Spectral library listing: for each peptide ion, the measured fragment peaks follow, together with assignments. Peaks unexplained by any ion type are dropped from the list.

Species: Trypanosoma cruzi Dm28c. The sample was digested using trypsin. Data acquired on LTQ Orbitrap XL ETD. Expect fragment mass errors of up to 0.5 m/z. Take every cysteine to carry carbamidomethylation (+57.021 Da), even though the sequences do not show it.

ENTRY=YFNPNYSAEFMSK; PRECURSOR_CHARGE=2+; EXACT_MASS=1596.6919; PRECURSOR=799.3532
m/z  Abund  label
1288.45  17  y11 isotope
1287.56  37  y11
1174.47  53  y10 isotope
1173.48  100  y10
1076.54  10  y9
963.47  8  y8 isotope
962.43  18  y8
886.33  5  b7
771.36  5  a6
713.43  7  y6 isotope
712.42  14  y6
644.43  42  y11++
641.36  7  y5
636.36  11  b5
619.31  5  b5-NH3
587.47  29  y10++
512.21  12  y4
425.15  15  b3
311.13  12  b2
283.08  18  a2
Chance of being right: 99%

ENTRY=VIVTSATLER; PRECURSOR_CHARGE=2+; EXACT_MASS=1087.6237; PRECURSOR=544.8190
m/z  Abund  label
877.48  25  y8 isotope
876.50  100  y8
858.52  12  y8-H2O
778.37  13  y7 isotope
777.44  59  y7
759.45  4  y7-H2O
677.41  5  y6 isotope
676.42  30  y6
590.40  5  y5 isotope
589.44  27  y5
553.36  4  b6-H2O
519.37  6  y4 isotope
518.40  22  y4
500.34  17  b5
483.31  5  b5-H2O isotope
482.38  11  b5-H2O
472.33  3  a5
438.87  11  y8++
417.30  7  y3
413.35  8  b4
395.32  4  b4-H2O
385.35  3  a4
312.19  12  b3
304.17  5  y2
213.13  24  b2
185.12  16  a2
Chance of being right: 99%

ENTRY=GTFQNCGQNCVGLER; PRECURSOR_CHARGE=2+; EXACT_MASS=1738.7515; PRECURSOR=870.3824
m/z  Abund  label
1193.59  42  y10 isotope
1192.64  48  y10
1175.62  20  y10-NH3
1032.56  43  y9
847.54  27  y7
791.45  34  y13++
734.43  19  y6 isotope
733.55  53  y6
708.35  19  b6
691.28  20  b6-NH3
573.47  23  y5
475.36  21  y4 isotope
474.39  100  y4
434.43  20  b4
Chance of being right: 99%

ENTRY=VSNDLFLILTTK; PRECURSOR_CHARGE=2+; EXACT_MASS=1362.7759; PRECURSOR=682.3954
m/z  Abund  label
1264.64  8  y11
1178.72  13  y10 isotope
1177.62  26  y10
1098.68  7  b10-H2O
1064.65  10  y9 isotope
1063.57  11  y9
1016.60  13  b9 isotope
1015.58  20  b9
949.55  9  y8 isotope
948.60  37  y8
884.53  15  b8-H2O
836.51  40  y7 isotope
835.47  100  y7
789.37  13  b7
772.40  13  b7-NH3
688.43  40  y6
632.72  7  y11++
589.45  12  y10++
576.34  12  y5 isotope
575.34  40  y5
529.24  18  b5
511.31  12  b5-H2O
501.27  8  a5
462.29  57  y4
416.13  15  b4
349.17  28  y3
248.16  8  y2
Chance of being right: 99%